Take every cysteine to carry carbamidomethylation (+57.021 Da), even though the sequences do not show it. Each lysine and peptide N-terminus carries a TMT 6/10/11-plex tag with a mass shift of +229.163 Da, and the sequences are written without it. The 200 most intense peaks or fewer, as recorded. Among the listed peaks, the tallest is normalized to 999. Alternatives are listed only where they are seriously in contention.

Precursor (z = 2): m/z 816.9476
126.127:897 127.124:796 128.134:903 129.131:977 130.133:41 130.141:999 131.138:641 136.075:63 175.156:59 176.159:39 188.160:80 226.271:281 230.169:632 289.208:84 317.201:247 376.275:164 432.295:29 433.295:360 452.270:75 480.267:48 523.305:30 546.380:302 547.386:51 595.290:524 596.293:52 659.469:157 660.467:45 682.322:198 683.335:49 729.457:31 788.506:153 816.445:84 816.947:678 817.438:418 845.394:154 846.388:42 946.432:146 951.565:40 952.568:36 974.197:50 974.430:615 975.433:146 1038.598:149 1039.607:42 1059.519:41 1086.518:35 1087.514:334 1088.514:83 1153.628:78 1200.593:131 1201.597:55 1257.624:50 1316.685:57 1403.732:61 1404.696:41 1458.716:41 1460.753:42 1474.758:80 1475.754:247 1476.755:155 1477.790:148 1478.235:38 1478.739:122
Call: SYDSYEILGK - high, 99%
PTMs: only the fixed ones
Molecular formula: C69[13C]8H119N13[15N]2O23
Precursor error: -0.4 ppm
Intensity explained: 84%
Bond coverage: 9 of 9
Organism: Homo sapiens
Measured neutral mass: 1631.881 Da
Peaks accounted for:
reporter ion 126.127
reporter ion 127.124
reporter ion 128.134
reporter ion 129.131
reporter ion 130.133
reporter ion 130.141
reporter ion 131.138
imm Y 136.075
whole tag 230.169
a1 289.208
b1 317.201
y1 376.275
y2 433.295
a2 452.270
b2 480.267
y3 546.380
y3 isotope 547.386
b3 595.290
b3 isotope 596.293
y4 659.469
y4 isotope 660.467
b4 682.322
y5 788.506
prec(2+) 816.947
b5 845.394
a6 946.432
y6 951.565
y6 isotope 952.568
b6 974.430
b6 isotope 975.433
y7 1038.598
y7 isotope 1039.607
a7 1059.519
b7 1087.514
b7 isotope 1088.514
y8 1153.628
b8 1200.593
b8 isotope 1201.597
b9 1257.624
y9 1316.685

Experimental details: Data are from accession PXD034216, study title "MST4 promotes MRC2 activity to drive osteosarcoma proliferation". In terms of species, the sample is from Homo sapiens. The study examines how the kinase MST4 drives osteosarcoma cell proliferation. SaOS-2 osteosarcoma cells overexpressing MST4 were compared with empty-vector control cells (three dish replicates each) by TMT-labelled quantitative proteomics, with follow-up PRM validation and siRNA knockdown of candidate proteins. Experimental condition: strain: SaOS-2; material: osteosarcoma cells; tmt mix: MST4 overexpression and empty vector control, three replicates each. The protein sample was treated with trypsin for digestion. Spectra were acquired by HCD fragmentation; the instrument was Orbitrap Fusion.